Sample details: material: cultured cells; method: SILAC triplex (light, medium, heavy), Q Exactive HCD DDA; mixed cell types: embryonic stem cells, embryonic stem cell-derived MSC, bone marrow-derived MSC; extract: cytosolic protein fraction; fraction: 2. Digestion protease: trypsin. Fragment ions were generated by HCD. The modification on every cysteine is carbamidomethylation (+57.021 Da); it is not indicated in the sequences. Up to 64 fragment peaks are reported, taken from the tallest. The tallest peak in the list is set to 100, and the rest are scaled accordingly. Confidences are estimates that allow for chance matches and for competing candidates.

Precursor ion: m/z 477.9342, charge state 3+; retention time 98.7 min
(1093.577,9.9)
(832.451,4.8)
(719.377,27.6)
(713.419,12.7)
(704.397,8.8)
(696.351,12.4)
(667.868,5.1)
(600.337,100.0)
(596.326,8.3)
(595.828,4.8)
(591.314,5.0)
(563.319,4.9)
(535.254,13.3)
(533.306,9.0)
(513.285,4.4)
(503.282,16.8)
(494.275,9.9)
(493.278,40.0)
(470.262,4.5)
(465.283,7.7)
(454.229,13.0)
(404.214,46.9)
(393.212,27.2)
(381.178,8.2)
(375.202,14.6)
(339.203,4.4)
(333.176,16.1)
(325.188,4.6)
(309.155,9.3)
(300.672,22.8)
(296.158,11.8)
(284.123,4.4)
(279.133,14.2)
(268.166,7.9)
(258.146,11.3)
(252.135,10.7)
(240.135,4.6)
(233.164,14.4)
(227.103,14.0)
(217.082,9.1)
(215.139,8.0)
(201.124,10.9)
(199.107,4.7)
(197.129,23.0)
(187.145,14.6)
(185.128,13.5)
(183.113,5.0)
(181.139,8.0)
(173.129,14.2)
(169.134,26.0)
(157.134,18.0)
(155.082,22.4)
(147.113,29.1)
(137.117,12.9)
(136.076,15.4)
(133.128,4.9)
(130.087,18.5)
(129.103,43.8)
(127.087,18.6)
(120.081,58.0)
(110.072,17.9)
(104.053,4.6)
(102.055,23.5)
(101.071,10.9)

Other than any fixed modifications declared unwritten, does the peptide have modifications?
No modifications to list.

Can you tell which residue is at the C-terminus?
K = lysine.

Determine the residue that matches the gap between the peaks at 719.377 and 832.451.
Peak-to-peak difference 113.074; matches leucine or isoleucine (L/I), residue mass 113.084.

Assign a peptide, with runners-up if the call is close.
1) LAGPPGPELPVAGEK - secure, 99%

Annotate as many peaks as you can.
* 147.11 = y1
* 333.18 = y3
* 404.21 = y4
* 503.28 = y5
* 600.34 = y6
* 300.67 = y6²⁺
* 713.42 = y7
* 470.26 = y9²⁺
* 595.83 = y12²⁺
* 185.13 = b2
* 339.20 = b4
* 493.28 = b6
* 719.38 = b8
* 832.45 = b9
* 129.10 = y1-H2O
* 130.09 = y1-NH3
* 258.15 = y2-H2O
* 157.13 = a2
* 465.28 = a6
* 252.14 = int GPP
* 268.17 = int PVA
* 284.12 = int GPE
* 309.16 = int GPPG
* 325.19 = int PVAG
* 381.18 = int PGPE
* 454.23 = int PVAGE
* 591.31 = int PPGPEL
* 102.06 = imm. E